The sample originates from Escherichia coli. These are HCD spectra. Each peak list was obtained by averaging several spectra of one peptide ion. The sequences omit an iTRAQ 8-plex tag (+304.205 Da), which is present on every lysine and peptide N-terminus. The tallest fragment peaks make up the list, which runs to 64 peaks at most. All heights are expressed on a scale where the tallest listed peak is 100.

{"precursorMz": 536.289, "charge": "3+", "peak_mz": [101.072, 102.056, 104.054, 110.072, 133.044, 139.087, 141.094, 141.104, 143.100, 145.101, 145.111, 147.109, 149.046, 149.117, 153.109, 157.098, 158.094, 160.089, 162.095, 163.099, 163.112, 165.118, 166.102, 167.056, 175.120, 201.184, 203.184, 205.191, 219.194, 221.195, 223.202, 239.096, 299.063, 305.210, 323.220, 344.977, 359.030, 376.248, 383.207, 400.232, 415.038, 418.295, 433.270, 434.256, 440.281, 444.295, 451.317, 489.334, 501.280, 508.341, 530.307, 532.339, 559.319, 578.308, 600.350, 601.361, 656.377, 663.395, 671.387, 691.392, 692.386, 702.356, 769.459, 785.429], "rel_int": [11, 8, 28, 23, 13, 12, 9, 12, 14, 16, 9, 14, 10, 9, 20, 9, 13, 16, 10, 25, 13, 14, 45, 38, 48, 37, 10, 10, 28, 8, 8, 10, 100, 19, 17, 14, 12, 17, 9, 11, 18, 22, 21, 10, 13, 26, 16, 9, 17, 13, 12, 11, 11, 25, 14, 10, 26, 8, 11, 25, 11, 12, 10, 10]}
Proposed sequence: ESGLMNAVTPQR
Confidence in the match: 0.99
Other possibilities: nothing close
PTMs: only the fixed ones; Elemental formula: C60[13C]7H115N20[15N]O22S; Matched intensity: 26%
Marked peaks: 175.120 is y1, 104.054 is Imm-M, 691.392 is b4, 578.308 is b3, 305.210 is intact tag, 501.280 is y4, 600.350 is y5, 158.094 is y1-NH3, 101.072 is Imm-Q, 692.386 is b4 13C, 400.232 is y3, 671.387 is y6, 785.429 is y7, 434.256 is b1, 601.361 is y5 13C, 383.207 is y3-NH3, 102.056 is Imm-E, 663.395 is a4